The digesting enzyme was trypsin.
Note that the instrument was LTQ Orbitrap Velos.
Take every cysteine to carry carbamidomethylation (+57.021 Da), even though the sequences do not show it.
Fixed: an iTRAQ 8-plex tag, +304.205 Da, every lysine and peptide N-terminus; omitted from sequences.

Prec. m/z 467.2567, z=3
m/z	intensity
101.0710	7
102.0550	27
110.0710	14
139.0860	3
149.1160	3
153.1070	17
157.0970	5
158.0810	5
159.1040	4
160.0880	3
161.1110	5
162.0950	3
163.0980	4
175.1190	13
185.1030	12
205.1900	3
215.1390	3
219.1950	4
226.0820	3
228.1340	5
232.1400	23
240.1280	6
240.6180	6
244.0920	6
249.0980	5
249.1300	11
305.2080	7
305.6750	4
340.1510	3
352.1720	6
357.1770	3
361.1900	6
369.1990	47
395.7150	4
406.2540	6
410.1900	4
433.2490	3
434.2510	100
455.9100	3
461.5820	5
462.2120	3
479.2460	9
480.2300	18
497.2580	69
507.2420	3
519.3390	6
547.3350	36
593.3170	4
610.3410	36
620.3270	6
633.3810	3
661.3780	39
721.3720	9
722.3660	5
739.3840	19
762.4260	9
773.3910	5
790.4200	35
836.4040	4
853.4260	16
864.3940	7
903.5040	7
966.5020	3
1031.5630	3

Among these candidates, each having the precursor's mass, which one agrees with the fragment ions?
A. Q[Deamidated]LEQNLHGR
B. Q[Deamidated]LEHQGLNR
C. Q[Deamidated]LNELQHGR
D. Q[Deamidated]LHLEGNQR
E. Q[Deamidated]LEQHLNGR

C
Matching the b and y ions to the spectrum gives 9 for A, 5 for B, 17 for C, 5 for D and 6 for E.

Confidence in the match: confident, 99%
Fragment assignments: {"immonium Q": 101.0710, "immonium E": 102.0550, "immonium H": 110.0710, "y1+": 175.1190, "y3++": 185.1030, "internal NE-H2O": 226.0820, "internal LN": 228.1340, "y2+": 232.1400, "y4-NH3++": 240.6180, "internal NE": 244.0920, "y4++": 249.1300, "y5++": 305.6750, "y3-NH3+": 352.1720, "internal LNE": 357.1770, "y6-H2O++": 361.1900, "y3+": 369.1990, "a1+": 406.2540, "b1+": 434.2510, "prec-NH3+++": 461.5820, "y4-H2O+": 479.2460, "y4-NH3+": 480.2300, "y4+": 497.2580, "a2+": 519.3390, "b2+": 547.3350, "y5-NH3+": 593.3170, "y5+": 610.3410, "a3+": 633.3810, "b3+": 661.3780, "y6-H2O+": 721.3720, "y6-NH3+": 722.3660, "y6+": 739.3840, "a4+": 762.4260, "b4-NH3+": 773.3910, "b4+": 790.4200, "y7-NH3+": 836.4040, "y7+": 853.4260, "b5+": 903.5040, "y8+": 966.5020, "b6+": 1031.5630}